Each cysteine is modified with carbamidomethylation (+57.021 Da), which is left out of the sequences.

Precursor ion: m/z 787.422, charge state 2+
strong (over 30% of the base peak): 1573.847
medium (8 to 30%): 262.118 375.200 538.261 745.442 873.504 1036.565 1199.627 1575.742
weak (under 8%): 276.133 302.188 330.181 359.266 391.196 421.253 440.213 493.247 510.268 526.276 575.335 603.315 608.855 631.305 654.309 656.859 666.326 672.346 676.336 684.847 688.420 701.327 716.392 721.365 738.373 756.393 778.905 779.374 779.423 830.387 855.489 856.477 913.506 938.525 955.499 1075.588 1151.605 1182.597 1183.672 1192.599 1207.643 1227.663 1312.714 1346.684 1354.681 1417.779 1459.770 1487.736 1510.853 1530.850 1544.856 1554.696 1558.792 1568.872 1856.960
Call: FNIYYQGLDTVLK
ID confidence: 0.90
Alternative assignments: n/a
Explained intensity: 40%; Cleavages seen: 8 of 12; From protein: Zinc finger, MYM domain containing 1 (Zmym1, Q3TJB1); Protein positions: 806-818; Protein's organism: Mus musculus; Observed mass: 1572.829 Da
Fragment ions: 262.118 [b2], 359.266 [y3], 375.200 [b3], 391.196 [NIY internal], 440.213 [IYY internal], 510.268 [y9-17(2+)], 538.261 [b4], 575.335 [y5], 656.859 [y11(2+)], 688.420 [y6], 701.327 [b5], 745.442 [y7], 778.905 [precursor-17(2+)], 855.489 [y8-18], 856.477 [y8-17], 873.504 [y8], 1036.565 [y9], 1182.597 [y10-17], 1199.627 [y10], 1312.714 [y11]

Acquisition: Organism(s): Mus musculus. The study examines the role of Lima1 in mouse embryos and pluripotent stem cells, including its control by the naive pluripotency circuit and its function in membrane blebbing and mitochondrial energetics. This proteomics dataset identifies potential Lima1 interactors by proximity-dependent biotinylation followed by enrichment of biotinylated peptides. The sample: treatment: proximity-dependent biotinylation of Lima1 interactors; extract: anti-biotin antibody enrichment of biotinylated peptides. The proteins underwent trypsin digestion. Spectrometer: timsTOF Pro. Note that fragments of known charge are reported as if singly charged.